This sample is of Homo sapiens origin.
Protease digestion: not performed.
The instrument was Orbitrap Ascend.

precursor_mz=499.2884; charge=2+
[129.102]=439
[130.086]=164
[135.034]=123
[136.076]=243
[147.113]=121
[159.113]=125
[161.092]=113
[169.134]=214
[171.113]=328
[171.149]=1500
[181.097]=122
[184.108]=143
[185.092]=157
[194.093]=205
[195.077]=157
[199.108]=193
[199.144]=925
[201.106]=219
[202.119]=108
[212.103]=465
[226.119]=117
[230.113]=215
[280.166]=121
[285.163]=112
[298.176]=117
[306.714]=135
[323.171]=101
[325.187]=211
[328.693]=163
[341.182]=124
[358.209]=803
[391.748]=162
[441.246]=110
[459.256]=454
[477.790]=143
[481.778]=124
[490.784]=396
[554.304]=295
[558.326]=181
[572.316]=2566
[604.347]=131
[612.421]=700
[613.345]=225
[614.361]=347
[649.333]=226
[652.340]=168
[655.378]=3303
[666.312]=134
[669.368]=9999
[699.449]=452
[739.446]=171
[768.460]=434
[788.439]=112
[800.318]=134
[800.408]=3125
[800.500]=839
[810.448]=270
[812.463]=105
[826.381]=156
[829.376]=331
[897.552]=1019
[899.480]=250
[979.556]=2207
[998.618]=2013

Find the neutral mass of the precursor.
996.562 Da, from (m/z − 1.00728) × 2.

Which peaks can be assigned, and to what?
ion	m/z
y1 +K	147.113
y3 +PN	358.209
y4 +T	459.256
y5 +V	558.326
y6 +P	655.378
y7 +L	768.460
b2 +QT	230.113
y1-H2O	129.102
y1-NH3	130.086
y3-NH3	341.182
y4-H2O	441.246
b2-H2O	212.103
b3-H2O	325.187
a2	202.119

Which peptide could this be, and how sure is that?
QTLPVTPNK
Estimated probability: 99%

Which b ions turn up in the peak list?
b2.

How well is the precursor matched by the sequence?
Against the calculated m/z of 499.2875, the error is +1.9 ppm.

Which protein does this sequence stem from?
Polypeptide N-acetylgalactosaminyltransferase 5 (GALNT5, Q7Z7M9), residues 133 to 141.

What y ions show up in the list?
y1, y3, y4, y5, y6 and y7.